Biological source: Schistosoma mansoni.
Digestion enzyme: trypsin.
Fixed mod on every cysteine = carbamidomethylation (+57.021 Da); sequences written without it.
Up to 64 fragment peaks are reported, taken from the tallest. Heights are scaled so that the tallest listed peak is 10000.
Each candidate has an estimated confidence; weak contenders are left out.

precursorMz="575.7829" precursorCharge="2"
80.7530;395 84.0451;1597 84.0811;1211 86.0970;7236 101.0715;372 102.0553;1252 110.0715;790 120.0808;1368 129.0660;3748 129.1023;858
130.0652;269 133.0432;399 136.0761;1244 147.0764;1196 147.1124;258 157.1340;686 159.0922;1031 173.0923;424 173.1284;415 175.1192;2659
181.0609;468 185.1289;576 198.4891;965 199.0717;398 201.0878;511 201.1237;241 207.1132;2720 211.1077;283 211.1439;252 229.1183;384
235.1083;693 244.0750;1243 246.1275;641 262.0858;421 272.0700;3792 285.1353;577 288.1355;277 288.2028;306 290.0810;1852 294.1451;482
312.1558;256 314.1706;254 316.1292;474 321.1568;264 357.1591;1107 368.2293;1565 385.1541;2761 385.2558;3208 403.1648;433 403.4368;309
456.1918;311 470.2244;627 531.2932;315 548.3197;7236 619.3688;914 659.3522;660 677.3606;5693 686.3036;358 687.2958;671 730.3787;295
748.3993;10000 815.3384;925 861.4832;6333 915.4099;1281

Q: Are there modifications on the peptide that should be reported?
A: None.

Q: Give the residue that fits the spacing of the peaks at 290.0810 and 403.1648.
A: A gap of 113.0838 fits leucine or isoleucine (L/I), residue mass 113.0841.

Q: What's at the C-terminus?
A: R, arginine.

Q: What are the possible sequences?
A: ECLAEYPLR - high, 99%

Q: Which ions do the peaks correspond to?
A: [(175.1192, "y1+"), (288.2028, "y2+"), (385.2558, "y3+"), (548.3197, "y4+"), (677.3606, "y5+"), (748.3993, "y6+"), (861.4832, "y7+"), (290.0810, "b2+"), (403.1648, "b3+"), (368.2293, "y3-NH3+"), (531.2932, "y4-NH3+"), (659.3522, "y5-H2O+"), (272.0700, "b2-H2O+"), (385.1541, "b3-H2O+"), (456.1918, "b4-H2O+"), (102.0553, "a1+"), (262.0858, "a2+"), (157.1340, "internal LA-CO"), (173.0923, "internal AE-CO"), (185.1289, "internal LA"), (201.0878, "internal AE"), (211.1439, "internal PL"), (314.1706, "internal LAE"), (84.0451, "immonium E-H2O"), (86.0970, "immonium L/I"), (133.0432, "immonium C(cam)"), (136.0761, "immonium Y")]